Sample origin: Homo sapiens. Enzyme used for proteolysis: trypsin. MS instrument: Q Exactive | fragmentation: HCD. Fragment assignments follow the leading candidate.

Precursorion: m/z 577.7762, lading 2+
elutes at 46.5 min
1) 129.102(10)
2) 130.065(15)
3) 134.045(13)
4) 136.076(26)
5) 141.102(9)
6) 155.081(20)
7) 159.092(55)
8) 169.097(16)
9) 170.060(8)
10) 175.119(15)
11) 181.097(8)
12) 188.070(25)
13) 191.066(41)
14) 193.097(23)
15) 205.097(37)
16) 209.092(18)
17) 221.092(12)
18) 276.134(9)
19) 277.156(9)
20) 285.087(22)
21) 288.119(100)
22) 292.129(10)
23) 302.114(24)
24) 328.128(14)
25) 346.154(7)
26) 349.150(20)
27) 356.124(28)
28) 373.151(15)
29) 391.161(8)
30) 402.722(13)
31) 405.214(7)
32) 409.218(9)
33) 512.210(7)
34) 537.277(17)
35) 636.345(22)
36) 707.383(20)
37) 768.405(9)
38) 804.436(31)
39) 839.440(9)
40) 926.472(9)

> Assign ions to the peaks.
134.045 y1+; 191.066 y2+; 288.119 y3+; 221.092 b2+; 349.150 b3+; 512.210 b4+; 193.097 a2+; 405.214 QYL internal; 136.076 immonium Y

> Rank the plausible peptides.
GYQYLLEPGD, 99%

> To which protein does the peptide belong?
Beta-crystallin B1 (CRYBB1, P53674), residues 203 to 212.